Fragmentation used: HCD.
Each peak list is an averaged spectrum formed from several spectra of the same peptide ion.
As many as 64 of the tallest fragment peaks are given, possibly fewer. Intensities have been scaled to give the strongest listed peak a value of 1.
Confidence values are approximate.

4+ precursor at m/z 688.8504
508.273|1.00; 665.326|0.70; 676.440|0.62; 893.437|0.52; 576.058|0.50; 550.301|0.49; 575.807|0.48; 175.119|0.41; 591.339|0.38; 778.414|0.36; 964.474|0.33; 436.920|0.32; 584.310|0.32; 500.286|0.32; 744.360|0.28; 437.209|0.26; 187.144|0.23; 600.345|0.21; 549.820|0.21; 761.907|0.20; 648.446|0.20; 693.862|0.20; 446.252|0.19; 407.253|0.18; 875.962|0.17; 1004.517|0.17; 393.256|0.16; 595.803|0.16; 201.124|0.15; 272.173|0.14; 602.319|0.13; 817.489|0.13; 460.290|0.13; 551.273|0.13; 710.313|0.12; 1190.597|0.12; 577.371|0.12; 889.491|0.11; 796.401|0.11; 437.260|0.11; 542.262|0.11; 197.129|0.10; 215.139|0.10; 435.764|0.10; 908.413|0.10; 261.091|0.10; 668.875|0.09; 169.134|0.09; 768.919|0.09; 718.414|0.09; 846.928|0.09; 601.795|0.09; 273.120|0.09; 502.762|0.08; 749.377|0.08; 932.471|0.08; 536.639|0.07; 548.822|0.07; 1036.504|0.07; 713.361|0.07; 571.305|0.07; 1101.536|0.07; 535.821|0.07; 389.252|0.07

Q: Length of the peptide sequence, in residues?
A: Residues: 24.

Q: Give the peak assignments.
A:
175.12 y1
550.30 y4
665.33 y5
778.41 y6
893.44 y7
964.47 y8
1101.54 y9
551.27 y9^2+
601.80 y10^2+
744.36 y13^2+
542.26 y14^3+
261.09 b2
273.12 y2-NH3
437.21 int HADI

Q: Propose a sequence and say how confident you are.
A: MEKIGM(ox)PLLVHGEVTHADIDIFDR
Confidence: 0.90
Alternative assignments: nothing close